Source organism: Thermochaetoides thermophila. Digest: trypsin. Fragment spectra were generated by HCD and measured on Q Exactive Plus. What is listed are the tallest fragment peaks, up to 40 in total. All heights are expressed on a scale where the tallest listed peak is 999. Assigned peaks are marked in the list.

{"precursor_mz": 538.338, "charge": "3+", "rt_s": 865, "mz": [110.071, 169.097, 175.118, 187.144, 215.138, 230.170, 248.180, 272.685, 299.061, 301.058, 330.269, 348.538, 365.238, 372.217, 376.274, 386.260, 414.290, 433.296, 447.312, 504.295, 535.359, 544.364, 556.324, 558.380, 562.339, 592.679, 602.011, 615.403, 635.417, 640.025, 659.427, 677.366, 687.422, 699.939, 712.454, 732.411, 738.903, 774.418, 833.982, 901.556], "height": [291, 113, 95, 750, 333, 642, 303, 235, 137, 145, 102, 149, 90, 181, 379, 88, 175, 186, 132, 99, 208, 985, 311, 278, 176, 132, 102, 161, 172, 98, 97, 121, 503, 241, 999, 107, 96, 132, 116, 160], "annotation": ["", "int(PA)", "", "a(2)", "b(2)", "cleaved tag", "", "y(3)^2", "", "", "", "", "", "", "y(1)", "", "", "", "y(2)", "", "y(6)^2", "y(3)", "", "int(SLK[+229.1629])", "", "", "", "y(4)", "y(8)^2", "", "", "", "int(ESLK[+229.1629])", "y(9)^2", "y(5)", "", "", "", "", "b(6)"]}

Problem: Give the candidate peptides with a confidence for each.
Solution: TLESLK[+229.1629]PAPAK[+229.1629], probability 99%